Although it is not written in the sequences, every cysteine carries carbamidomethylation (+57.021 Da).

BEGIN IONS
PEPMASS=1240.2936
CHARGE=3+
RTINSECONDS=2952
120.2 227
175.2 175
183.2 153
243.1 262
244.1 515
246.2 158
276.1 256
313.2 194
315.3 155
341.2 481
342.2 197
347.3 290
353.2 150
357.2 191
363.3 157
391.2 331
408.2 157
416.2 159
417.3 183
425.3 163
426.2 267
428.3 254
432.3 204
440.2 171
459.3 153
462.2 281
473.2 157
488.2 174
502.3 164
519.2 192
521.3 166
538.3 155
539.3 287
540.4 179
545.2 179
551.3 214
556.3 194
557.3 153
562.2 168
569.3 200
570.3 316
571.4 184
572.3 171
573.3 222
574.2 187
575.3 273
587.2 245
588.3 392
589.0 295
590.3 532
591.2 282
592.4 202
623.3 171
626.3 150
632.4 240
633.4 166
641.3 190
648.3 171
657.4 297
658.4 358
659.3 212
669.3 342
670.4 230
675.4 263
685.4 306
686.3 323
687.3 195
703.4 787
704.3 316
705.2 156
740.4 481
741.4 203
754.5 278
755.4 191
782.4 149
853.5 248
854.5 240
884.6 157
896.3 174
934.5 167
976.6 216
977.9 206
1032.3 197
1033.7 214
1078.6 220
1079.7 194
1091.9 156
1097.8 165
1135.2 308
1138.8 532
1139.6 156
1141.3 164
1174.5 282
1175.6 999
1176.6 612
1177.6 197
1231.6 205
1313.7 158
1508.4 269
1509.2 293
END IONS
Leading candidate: GADFQALPVGSSAAVAPLGLQLM(+15.99)CTAPPGAVQGHWAR at M+1
Estimated probability: 0.65
Close rivals: GADFQALPVGSSAAVAPLGLQ(+0.98)LM(+15.99)CTAPPGAVQGHWAR 0.15; GADFQALPVGSSAAVAPLGLQLM(+15.99)CTAPPGAVQ(+0.98)GHWAR 0.05; other 0.15
Measured neutral mass: 3717.859 Da (M+1 peak)
Fragment annotation (first sequence):
120.2	imm(F)
175.2	y_1
244.1	b_3
246.2	y_2
391.2	b_4
432.3	y_3
502.3	b_5-NH3
519.2	b_5
551.3	y_4-H2O
562.2	a_6
569.3	y_4
573.3	b_6-NH3
588.3	y_11++
590.3	b_6
626.3	y_5
675.4	a_7
685.4	b_7-H2O
686.3	b_7-NH3 or b_15++
703.4	b_7
704.3	b_7 iso1
754.5	y_6
782.4	b_8-H2O
853.5	y_7
884.6	y_16++
1033.7	y_19++
1078.6	y_10
1138.8	y_21++
1174.5	y_22++
1175.6	y_11
1176.6	y_11 iso1
1508.4	y_30++

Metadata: Sample conditions: run type: standard; material: synthetic tryptic peptide pool. The instrument was Orbitrap Fusion ETD, and the fragmentation method was HCD. Fragment tolerance: 0.5 m/z. Origin: chemical peptide synthesis.